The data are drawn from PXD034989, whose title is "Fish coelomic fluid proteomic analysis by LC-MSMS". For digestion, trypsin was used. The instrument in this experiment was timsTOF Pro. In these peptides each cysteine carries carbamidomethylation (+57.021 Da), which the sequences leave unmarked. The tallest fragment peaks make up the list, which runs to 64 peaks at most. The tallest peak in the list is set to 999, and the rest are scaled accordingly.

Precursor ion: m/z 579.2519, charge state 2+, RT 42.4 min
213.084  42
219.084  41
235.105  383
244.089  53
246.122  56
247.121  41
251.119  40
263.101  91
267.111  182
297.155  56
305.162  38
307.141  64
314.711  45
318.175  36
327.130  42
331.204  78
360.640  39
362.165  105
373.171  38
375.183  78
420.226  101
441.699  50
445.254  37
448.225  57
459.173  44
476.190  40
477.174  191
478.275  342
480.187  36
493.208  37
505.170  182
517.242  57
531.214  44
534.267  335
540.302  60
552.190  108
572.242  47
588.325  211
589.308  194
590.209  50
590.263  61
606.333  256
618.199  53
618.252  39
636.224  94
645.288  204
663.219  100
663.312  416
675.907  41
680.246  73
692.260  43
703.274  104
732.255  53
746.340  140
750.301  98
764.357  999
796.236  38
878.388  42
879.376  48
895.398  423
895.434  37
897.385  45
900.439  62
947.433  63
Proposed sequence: DFMTENCLK [high, 99%]
Theoretical neutral mass: 1156.4893 Da | Mass error: -0.0 ppm | Residues the ladder does not order: D1-F2, C7-K9
What each peak is:
* 420.23 = y3
* 534.27 = y4
* 663.31 = y5
* 764.36 = y6
* 895.40 = y7
* 263.10 = b2
* 517.24 = y4-17
* 746.34 = y6-18
* 477.17 = b4-18
* 235.11 = a2
* 505.17 = int TENC